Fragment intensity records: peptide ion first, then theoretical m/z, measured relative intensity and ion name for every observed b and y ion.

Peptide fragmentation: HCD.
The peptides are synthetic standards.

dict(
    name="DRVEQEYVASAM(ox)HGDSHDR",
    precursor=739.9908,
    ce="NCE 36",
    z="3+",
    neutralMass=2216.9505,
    Mz=[1248.585, 1090.516, 1019.479, 920.411, 823.344, 757.348, 686.285, 629.264, 628.305, 514.237, 510.243, 412.176, 379.177, 175.119],
    ab=[18.21, 16.04, 36.62, 100.00, 59.57, 92.77, 95.51, 16.81, 18.64, 54.74, 13.04, 71.04, 14.32, 67.97],
    label=["b11+", "b9+", "b8+", "b7+", "y7+", "b6+", "y6+", "y5+", "b5+", "y4+", "b8++", "y7++", "b6++", "y1+"]
)

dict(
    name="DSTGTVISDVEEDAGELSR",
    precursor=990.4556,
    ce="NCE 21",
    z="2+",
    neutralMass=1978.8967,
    Mz=[1518.728, 1419.660, 1306.576, 1233.548, 1219.544, 1104.517, 1104.505, 1005.448, 975.463, 889.426, 876.406, 876.395, 838.902, 761.368, 759.868, 747.363, 674.336, 632.336, 561.251, 504.278, 462.183, 375.235, 262.151, 175.119],
    ab=[18.91, 70.70, 100.00, 6.52, 25.76, 24.34, 24.34, 40.41, 16.81, 18.21, 28.15, 28.15, 8.14, 12.70, 3.89, 15.72, 36.25, 8.11, 29.57, 6.32, 15.99, 15.41, 12.84, 5.94],
    label=["y14+", "y13+", "y12+", "b12+", "y11+", "y10+", "b11+", "y9+", "b10+", "y17++", "y8+", "b9+", "y16++", "b8+", "y14++", "y7+", "b7+", "y6+", "b6+", "y4+", "b5+", "y3+", "y2+", "y1+"]
)

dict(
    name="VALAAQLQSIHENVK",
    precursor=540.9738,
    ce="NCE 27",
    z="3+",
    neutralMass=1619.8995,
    Mz=[1067.584, 954.500, 826.442, 761.423, 739.410, 725.904, 688.370, 669.362, 633.844, 626.326, 598.325, 534.296, 489.267, 477.754, 360.224, 284.197, 171.113, 147.113],
    ab=[9.91, 13.57, 15.67, 61.72, 7.55, 100.00, 8.65, 98.83, 80.91, 22.17, 20.37, 14.36, 12.99, 5.50, 7.17, 22.57, 58.64, 19.09],
    label=["y9+", "y8+", "y7+", "y14++", "y6+", "y13++", "b13++", "y12++", "y11++", "y5+", "y10++", "y9++", "y4+", "y8++", "y3+", "b3+", "b2+", "y1+"]
)